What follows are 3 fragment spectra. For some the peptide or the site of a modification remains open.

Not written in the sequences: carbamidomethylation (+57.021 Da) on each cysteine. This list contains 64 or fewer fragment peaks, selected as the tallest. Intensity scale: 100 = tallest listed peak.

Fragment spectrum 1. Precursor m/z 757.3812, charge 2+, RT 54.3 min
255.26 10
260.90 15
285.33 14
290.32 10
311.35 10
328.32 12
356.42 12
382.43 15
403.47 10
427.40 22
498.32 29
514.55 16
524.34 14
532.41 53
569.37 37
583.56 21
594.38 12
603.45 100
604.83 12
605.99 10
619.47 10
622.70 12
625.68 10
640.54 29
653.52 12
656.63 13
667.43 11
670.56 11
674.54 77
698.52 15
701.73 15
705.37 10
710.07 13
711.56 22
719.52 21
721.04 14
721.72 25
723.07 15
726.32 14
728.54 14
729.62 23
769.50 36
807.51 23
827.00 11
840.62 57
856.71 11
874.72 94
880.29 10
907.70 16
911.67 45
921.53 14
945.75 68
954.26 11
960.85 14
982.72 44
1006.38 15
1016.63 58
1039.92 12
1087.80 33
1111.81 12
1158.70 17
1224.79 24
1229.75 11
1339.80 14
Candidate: AAAAAAAAAEAAAEIDR
Est. probability: 99%
Lower-ranked matches: nothing close
Calculated mass: 1512.7532 Da | Error: -3.6 ppm | Intensity explained: 63%
Fragment annotation: y2 at 290.32, y3 at 403.47, y4 at 532.41, y5 at 603.45, y6 at 674.54, y8 at 874.72, y9 at 945.75, y10 at 1016.63, y11 at 1087.80, y12 at 1158.70, y13 at 1229.75, b4 at 285.33, b5 at 356.42, b6 at 427.40, b7 at 498.32, b8 at 569.37, b9 at 640.54, b10 at 769.50, b11 at 840.62, b12 at 911.67, b13 at 982.72, b14 at 1111.81, b15 at 1224.79, b16 at 1339.80, y7-NH3 at 728.54, a5 at 328.32

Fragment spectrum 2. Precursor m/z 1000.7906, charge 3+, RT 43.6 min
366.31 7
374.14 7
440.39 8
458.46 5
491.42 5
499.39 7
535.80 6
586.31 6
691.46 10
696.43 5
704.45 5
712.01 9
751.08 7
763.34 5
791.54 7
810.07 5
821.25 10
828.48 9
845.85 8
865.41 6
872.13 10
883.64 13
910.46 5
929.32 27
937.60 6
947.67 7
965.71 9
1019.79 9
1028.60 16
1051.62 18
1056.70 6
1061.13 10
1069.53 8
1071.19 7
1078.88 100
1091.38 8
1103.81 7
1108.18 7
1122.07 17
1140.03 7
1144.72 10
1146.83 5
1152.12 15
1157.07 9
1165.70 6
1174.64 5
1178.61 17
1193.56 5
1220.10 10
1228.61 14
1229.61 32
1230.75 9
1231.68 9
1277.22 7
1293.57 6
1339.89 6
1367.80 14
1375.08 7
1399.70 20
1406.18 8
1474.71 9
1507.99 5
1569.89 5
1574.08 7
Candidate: GSISSLGSGVTPTGGAGGGGGGVSSSSSAGGDYGQK
Est. probability: 60%
Lower-ranked matches: nothing close
Fragment annotation: y21++ at 872.13, y26++ at 1078.88, y30++ at 1228.61, b13 at 1144.72, b28++ at 1103.81, y9-NH3 at 865.41, y26-H2O++ at 1069.53, y23++ or b24++ at 929.32

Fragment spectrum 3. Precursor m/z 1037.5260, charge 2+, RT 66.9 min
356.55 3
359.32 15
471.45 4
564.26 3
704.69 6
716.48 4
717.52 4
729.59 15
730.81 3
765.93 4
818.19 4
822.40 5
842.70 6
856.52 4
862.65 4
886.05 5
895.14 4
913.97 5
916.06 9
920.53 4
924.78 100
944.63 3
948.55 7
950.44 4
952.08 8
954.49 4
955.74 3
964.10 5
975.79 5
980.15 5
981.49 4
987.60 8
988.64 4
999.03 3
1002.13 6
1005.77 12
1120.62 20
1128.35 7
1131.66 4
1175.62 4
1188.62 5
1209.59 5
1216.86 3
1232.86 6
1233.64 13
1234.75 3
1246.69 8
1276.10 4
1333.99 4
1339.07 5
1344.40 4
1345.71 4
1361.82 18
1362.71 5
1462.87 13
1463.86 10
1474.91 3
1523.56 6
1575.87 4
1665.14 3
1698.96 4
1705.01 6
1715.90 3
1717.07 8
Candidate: APNSELTQLDYIEQLPSR
Est. probability: 99%
Lower-ranked matches: nothing close
Calculated mass: 2073.0378 Da | Error: -0.2 ppm | Intensity explained: 39%
Fragment annotation: y3 at 359.32, y6 at 729.59, y7 at 842.70, y8 at 1005.77, y9 at 1120.62, y10 at 1233.64, y11 at 1361.82, y12 at 1462.87, y13 at 1575.87, y14 at 1705.01, y17++ at 1002.13, b9 at 954.49, b11 at 1232.86, b12 at 1345.71, b13 at 1474.91, b15 at 1715.90, y8-H2O at 987.60, y10-NH3 at 1216.86, b15-NH3 at 1698.96, a5 at 471.45, y10 iso1 at 1234.75, y11 iso1 at 1362.71, y12 iso1 at 1463.86

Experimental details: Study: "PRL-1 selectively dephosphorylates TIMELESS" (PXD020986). In terms of species, the sample is from Drosophila melanogaster. Proteolytic enzyme: trypsin. The peptide ions were fragmented by CID; the mass spectrometer was LTQ Orbitrap Elite. Fragment masses are of low resolution, good to about 0.5 m/z.